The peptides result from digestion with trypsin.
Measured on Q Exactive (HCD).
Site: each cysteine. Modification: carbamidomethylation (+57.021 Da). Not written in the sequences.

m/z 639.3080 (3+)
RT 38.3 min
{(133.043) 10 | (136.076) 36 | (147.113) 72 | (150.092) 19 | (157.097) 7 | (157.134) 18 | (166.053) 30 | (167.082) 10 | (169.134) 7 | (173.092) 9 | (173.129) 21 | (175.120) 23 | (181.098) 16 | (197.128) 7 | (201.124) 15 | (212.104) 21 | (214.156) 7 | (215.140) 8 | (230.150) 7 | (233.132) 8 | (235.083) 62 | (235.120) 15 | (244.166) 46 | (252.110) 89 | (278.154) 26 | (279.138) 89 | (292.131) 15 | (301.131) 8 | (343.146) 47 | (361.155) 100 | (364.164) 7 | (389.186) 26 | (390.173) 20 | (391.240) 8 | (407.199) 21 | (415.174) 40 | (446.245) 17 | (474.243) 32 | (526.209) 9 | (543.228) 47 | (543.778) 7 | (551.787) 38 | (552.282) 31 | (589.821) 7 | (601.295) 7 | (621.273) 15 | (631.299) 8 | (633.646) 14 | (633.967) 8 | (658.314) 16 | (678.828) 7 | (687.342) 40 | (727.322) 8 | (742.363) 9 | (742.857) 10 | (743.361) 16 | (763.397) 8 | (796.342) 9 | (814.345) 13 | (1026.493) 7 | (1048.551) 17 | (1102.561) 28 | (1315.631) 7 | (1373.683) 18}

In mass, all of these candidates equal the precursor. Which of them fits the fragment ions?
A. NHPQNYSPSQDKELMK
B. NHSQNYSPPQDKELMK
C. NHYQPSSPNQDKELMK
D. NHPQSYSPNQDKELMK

C fits best.

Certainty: firm, 99%
Peak identities: 147.113 y1, 278.154 y2, 391.240 y3, 763.397 y6, 1102.561 y9, 551.787 y9^2, 1373.683 y12, 687.342 y12^2, 601.295 y15^3, 252.110 b2, 415.174 b3, 543.228 b4, 727.322 b6, 364.164 b6^2, 814.345 b7, 678.828 y12-NH3^2, 742.363 y13-H2O^2, 742.857 y13-NH3^2, 235.083 b2-NH3, 526.209 b4-NH3, 796.342 b7-H2O, 212.104 internal PN, 292.131 internal YQ, 301.131 internal HY, 389.186 internal YQP, 136.076 imm Y, 743.361 y13-NH3^2+i